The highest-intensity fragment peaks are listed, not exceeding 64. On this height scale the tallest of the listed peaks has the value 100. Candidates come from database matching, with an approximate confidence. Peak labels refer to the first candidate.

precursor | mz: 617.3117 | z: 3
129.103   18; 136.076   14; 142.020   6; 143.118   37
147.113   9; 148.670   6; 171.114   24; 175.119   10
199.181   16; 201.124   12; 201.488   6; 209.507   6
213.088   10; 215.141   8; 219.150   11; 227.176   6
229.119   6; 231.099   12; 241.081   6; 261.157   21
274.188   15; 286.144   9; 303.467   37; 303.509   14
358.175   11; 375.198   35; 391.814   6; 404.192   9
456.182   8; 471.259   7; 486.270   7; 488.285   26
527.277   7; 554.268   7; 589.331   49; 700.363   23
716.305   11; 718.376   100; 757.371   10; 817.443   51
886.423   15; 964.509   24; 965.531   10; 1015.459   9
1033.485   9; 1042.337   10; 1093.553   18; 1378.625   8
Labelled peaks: {"y1": 147.113, "y2": 261.157, "y3": 375.198, "y4": 488.285, "y5": 589.331, "y6": 718.376, "y7": 817.443, "y8": 964.509, "y9": 1093.553, "b2": 171.114, "b6": 527.277, "b8": 757.371, "b9": 886.423, "b10": 1033.485, "y1-H2O": 129.103, "y3-NH3": 358.175, "y4-NH3": 471.259, "y6-H2O": 700.363, "b10-H2O": 1015.459, "a2": 143.118, "internal LL-CO": 199.181, "internal VE-CO": 201.124, "internal TE-H2O": 213.088, "internal TL": 215.141, "internal LL": 227.176, "internal VE": 229.119, "internal TE": 231.099}
Best hit: GLLGDATEEFVETLNNK, probability 99%
Molecular formula: C80H128N20O30
Precursor mass error: +1.5 ppm
Explained intensity: 73%
From protein: Protein purity of essence (poe, Q9VLT5)
Organism: Drosophila melanogaster
Order not shown by the fragments: G1-L2, L3-A6, T7-E8

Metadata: The sample is from Drosophila melanogaster. The study examines how synthetic foldamers that mimic double-stranded DNA affect the chromatin-bound proteome, with a focus on interference with the origin recognition complex. Drosophila cells were grown with 10 µM foldamer or without foldamer for 48 h, then separated into subcellular fractions for proteomic comparison. Recorded for this sample: material: cultured cells; medium: Schneider's Drosophila medium; time: 48 h. Proteolysis: trypsin. The measurements used Q Exactive HF as the mass spectrometer and HCD for fragmentation.